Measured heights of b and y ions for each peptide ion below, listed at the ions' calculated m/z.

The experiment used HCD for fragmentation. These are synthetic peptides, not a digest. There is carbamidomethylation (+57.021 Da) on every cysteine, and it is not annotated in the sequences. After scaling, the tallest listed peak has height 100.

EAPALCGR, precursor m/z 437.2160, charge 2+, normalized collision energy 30
175.119 3 y1
201.087 4 b2
232.140 6 y2
337.176 100 y6²⁺
372.695 1 y7²⁺
392.171 26 y3
505.255 48 y4
576.292 53 y5
673.345 41 y6

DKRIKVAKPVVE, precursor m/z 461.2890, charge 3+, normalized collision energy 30
148.060 100 y1
247.129 38 y2
321.208 30 b5²⁺
370.742 26 b6²⁺
406.261 9 b7²⁺
443.250 15 y4
470.309 30 b8²⁺
513.314 4 b4
518.835 11 b9²⁺
568.369 98 b10²⁺
569.869 9 y10²⁺
571.345 6 y5
617.903 85 b11²⁺
641.409 13 b5
642.382 23 y6
740.478 6 b6
741.451 15 y7
811.515 8 b7
939.610 9 b8

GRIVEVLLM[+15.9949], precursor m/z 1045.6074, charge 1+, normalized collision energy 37
166.053 16 y1
214.130 53 b2
279.137 13 y2
327.214 17 b3
426.282 18 b4
555.325 100 b5
654.393 45 b6
767.477 76 b7
880.561 54 b8